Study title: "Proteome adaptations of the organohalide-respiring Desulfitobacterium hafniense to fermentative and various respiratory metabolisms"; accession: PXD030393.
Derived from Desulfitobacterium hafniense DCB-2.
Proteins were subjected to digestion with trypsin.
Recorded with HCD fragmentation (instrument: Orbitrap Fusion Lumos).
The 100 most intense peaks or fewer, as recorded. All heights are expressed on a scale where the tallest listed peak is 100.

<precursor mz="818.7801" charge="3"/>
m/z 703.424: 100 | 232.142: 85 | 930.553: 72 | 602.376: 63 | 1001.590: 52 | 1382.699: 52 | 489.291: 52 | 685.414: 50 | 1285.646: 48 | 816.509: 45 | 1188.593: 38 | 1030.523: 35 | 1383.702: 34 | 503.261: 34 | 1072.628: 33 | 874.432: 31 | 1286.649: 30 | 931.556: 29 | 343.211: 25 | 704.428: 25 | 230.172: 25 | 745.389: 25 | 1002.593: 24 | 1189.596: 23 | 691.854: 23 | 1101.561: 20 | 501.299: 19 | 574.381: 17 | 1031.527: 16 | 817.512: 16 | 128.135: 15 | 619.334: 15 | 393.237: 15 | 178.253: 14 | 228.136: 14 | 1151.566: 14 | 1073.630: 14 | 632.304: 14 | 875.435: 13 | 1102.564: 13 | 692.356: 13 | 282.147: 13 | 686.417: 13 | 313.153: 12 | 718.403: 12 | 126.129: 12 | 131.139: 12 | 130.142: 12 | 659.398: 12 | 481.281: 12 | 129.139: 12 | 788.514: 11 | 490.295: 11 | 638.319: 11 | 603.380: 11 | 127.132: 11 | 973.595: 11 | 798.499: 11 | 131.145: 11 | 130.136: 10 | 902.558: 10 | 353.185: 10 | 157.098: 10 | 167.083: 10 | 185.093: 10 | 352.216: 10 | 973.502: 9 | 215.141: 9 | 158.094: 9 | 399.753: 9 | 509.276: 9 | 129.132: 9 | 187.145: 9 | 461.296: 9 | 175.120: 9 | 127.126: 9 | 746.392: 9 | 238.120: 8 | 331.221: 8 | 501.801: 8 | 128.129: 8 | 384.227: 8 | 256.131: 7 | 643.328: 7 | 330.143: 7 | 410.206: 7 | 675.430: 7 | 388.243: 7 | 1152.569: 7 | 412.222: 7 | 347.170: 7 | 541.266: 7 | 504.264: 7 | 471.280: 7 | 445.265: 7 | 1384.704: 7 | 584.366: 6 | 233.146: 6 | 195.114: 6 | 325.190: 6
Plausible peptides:
* (+229.16)-TGTITLNAAPPSAGVEIEGVDGR (confident)
Monoisotopic mass: 2453.2965 Da
Precursor mass error: +9.0 ppm
Backbone bonds with an ion: 21 of 22
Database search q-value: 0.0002
From protein: Flagellar hook protein FlgE (Dhaf_4124, B8FTP1)
Location: 280-302
Neutral mass: 2453.318 Da
Fragment assignments:
- b_5, 703.424
- y_2, 232.142
- b_7, 930.553
- b_4, 602.376
- b_8, 1001.590
- y_14, 1382.699
- b_3, 489.291
- b_5-H2O, 685.414
- y_13, 1285.646
- b_6, 816.509
- y_12, 1188.593
- y_10, 1030.523
- y_14 M+1, 1383.702
- y_5, 503.261
- b_9, 1072.628
- y_8, 874.432
- y_13 M+1, 1286.649
- b_7 M+1, 931.556
- b_5 M+1, 704.428
- whole tag, 230.172
- y_7, 745.389
- b_8 M+1, 1002.593
- y_12 M+1, 1189.596
- y_14(2+), 691.854
- y_11, 1101.561
- a_4, 574.381
- y_10 M+1, 1031.527
- b_6 M+1, 817.512
- tag reporter, 128.135
- int. LN, 228.136
- b_9 M+1, 1073.630
- y_6, 632.304
- y_8 M+1, 875.435
- y_11 M+1, 1102.564
- y_14(2+) M+1, 692.356
- int. PPS, 282.147
- b_5-H2O M+1, 686.417
- int. PSAG, 313.153
- tag reporter, 126.129
- tag reporter, 131.139
- tag reporter, 130.142
- tag reporter, 129.139
- a_6, 788.514
- b_3 M+1, 490.295
- b_4 M+1, 603.380
- tag reporter, 127.132
- a_8, 973.595
- b_6-H2O, 798.499
- tag reporter, 131.145
- tag reporter, 130.136
- a_7, 902.558
- int. APPS, 353.185
- int. GV, 157.098
- int. PS-H2O, 167.083
- int. PS, 185.093
- y_9, 973.502
- int. TI, 215.141
- y_1-NH3, 158.094
- int. PPSAGV, 509.276
- tag reporter, 129.132
- int. TI-CO, 187.145
- a_3, 461.296
- y_1, 175.120
- tag reporter, 127.126
- y_7 M+1, 746.392
- int. PSA-H2O, 238.120
- b_1, 331.221
- tag reporter, 128.129
- int. PSA, 256.131
- y_13(2+), 643.328
- y_3-NH3, 330.143
- int. PPSAG, 410.206
- a_5, 675.430
- b_2, 388.243
- int. PSAGV, 412.222
- y_3, 347.170
- int. PSAGVE, 541.266
- y_5 M+1, 504.264
- b_3-H2O, 471.280
- y_14 M+2, 1384.704
- b_4-H2O, 584.366
- y_2 M+1, 233.146
- int. PP, 195.114